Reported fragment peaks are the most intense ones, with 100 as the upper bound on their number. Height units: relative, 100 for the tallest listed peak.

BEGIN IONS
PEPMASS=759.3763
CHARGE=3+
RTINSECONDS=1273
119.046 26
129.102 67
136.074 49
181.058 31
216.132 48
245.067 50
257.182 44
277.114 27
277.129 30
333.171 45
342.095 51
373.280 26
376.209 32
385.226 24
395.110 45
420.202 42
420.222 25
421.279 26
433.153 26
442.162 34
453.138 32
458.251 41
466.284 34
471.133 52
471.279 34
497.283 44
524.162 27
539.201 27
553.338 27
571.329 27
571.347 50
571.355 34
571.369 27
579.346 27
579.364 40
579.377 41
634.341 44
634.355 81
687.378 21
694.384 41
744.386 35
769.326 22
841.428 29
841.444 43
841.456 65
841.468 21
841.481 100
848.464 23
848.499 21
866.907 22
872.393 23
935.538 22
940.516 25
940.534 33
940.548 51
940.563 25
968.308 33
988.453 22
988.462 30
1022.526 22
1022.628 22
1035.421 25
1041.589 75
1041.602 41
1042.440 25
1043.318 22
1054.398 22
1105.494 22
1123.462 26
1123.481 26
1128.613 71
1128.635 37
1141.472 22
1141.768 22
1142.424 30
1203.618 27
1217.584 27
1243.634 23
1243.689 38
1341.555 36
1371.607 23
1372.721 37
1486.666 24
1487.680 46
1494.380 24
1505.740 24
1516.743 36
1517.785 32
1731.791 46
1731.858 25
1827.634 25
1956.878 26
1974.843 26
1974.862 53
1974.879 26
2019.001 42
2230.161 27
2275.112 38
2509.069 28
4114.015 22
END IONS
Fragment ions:
136.074: Y immonium
333.171: y3
420.202: y4
442.162: b4-H2O
634.341: y6
848.464: y8
872.393: b16²⁺
935.538: y9
1022.526: y10
1054.398: b9
1123.462: b10-H2O
1141.472: b10
1341.555: b12
2019.001: y19
Top hit: EQDSKDSTYSLSSTLTLSKAD
ID confidence: fairly high, 90%
Precursor error: +16.1 ppm
Bonds covered: 10 of 20
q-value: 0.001
Measured neutral mass: 2275.107 Da
Stretches of unproven order: E1-Q2, D3-Y9, T14-L15, K19-D21

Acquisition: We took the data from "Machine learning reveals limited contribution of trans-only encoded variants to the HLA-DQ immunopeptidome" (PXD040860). Sampled organism(s): Homo sapiens. Conditions of this sample: run type: fraction series; strain: IHW09075; material: HLA-homozygous B lymphoblastoid cells; medium: RPMI with 15% fetal bovine serum and sodium pyruvate; extract: HLA-DQ-bound peptides (SPVL3 antibody affinity eluate); fraction: RP-HPLC fraction 20. Digestion: none; peptides measured without protease treatment. Run on TripleTOF 5600.